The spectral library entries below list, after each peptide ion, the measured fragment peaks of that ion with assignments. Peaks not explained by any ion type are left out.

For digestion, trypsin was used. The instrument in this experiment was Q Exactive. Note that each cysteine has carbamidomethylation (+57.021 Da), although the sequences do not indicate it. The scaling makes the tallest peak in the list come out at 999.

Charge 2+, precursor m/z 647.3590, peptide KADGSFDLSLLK
101.108 74 a1
120.081 375 imm F
129.103 999 y1-H2O
130.087 245 y1-NH3
147.113 321 y1
173.129 64 internal LS-CO
182.129 45 b2-H2O
183.114 69 b2-NH3
200.140 64 b2
201.124 91 internal LS
242.188 24 y2-H2O
260.198 171 y2
263.103 41 internal FD
298.141 47 b3-NH3
315.167 77 b3
316.149 24 internal DLS
350.135 23 internal SFD
373.282 27 y3
407.159 44 internal DGSF
460.314 90 y4
573.399 74 y5
606.288 28 b6
688.430 23 y6
703.310 26 b7-H2O
721.317 149 b7
834.399 32 b8
903.423 84 b9-H2O
904.409 29 b9-NH3
921.438 93 b9
979.544 47 y9
1034.519 44 b10
1165.612 89 y11
Chance of being right: 0.99

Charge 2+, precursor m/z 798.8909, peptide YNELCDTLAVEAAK
102.056 43 imm E
129.103 149 y1-H2O
130.087 91 y1-NH3
133.044 77 imm C(cam)
136.076 999 imm Y
147.113 172 y1
201.124 56 y2-NH3
215.140 65 internal TL
216.098 70 internal NE-CO
218.150 120 y2
226.082 74 internal NE-H2O
244.093 142 internal NE
250.120 57 a2
261.088 190 b2-NH3
276.066 47 internal CD
278.115 489 b2
289.188 133 y3
300.154 36 internal AVE
357.178 47 internal NEL
359.103 94 internal CDT-H2O
377.113 77 internal CDT
390.130 128 b3-NH3
400.221 56 y4-H2O
401.204 78 y4-NH3
407.159 237 b3
418.230 159 y4
517.299 84 y5
588.333 121 y6
802.468 74 y8
917.486 109 y9
1077.532 142 y10
Chance of being right: 0.90

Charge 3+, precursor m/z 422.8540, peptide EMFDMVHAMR
104.053 192 imm M
110.072 321 imm H
120.081 999 imm F
175.119 202 y1
209.106 82 internal HA
263.103 70 internal FD
307.164 63 y5^2
377.197 145 y3
514.257 499 y4
744.369 79 y6
Chance of being right: 0.99